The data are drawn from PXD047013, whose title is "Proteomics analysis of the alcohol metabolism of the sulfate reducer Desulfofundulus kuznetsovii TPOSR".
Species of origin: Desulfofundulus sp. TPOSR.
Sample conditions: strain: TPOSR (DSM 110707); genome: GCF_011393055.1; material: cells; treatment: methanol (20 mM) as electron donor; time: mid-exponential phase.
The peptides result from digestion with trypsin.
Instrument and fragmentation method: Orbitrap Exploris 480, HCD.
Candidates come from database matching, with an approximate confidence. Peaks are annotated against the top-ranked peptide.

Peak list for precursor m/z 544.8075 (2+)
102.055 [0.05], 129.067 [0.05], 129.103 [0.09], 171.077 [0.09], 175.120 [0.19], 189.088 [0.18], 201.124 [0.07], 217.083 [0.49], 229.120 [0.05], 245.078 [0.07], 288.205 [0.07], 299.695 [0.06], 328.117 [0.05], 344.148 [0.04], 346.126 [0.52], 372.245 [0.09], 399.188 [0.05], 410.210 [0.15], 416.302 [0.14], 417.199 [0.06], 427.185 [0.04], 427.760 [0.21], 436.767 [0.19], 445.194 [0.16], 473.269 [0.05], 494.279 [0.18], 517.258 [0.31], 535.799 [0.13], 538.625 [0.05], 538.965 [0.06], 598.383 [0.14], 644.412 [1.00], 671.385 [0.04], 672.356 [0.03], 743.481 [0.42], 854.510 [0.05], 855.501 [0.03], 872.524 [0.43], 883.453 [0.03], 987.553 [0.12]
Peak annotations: 175.120: y1 +R, 288.205: y2 +L, 416.302: y3 +K, 644.412: y5 +VE, 743.481: y6 +V, 372.245: y6^2+, 872.524: y7 +E, 436.767: y7^2+, 987.553: y8 +D, 494.279: y8^2+, 217.083: b2 +TD, 346.126: b3 +E, 445.194: b4 +V, 854.510: y7-18, 855.501: y7-17, 427.760: y7-18^2+, 328.117: b3-18, 427.185: b4-18, 189.088: a2, 417.199: a4, 535.799: precursor-18^2+, 201.124: int EV-28, 229.120: int EV, 245.078: int DE, 344.148: int DEV, 102.055: imm E
Interpretation: TDEVVEKLR, probable
Mods: none
Elemental formula: C46H81N13O17
Mass error: +12.0 ppm
Matched intensity: 81%
Bond coverage: 7 of 8
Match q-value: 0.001
Peptide ends: one end was not made by the enzyme
Order taken from the database: V5-E6